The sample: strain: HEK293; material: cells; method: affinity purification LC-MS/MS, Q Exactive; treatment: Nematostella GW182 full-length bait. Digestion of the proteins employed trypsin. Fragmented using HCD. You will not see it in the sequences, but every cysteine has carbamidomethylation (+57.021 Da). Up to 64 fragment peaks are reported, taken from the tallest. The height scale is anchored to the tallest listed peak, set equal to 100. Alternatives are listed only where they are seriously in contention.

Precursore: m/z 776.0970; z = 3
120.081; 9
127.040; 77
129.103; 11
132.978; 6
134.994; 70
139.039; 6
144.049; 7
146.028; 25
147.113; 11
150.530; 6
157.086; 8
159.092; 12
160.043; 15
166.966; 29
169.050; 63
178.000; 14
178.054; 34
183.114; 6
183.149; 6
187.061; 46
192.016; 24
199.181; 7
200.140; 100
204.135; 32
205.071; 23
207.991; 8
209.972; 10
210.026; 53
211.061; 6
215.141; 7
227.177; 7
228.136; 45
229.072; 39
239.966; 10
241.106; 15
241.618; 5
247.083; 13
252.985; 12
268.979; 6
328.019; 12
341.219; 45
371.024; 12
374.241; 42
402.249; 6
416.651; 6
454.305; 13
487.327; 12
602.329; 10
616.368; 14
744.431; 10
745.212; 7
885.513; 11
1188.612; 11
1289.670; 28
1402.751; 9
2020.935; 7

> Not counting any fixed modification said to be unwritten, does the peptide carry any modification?
No.

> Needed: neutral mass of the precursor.
2325.269 Da, i.e. (m/z − 1.00728) × 3.

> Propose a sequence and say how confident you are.
NILLWNGLLTDDTLQELGLGK
Probability: 99%

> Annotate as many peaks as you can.
129.103: y1-H2O
147.113: y1
159.092: W immonium
200.140: a2
204.135: y2
228.136: b2
341.219: b3
374.241: y4
454.305: b4
487.327: y5
616.368: y6
744.431: y7
1188.612: y11
1289.670: y12
1402.751: y13

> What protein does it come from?
Intron Large complex component GCFC2 (GCFC2, P16383), residues 656 to 676.

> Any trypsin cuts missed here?
There are none.

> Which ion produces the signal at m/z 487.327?
Identity of m/z 487.327: y5 - the last 5 residues (LGLGK), charge 1+.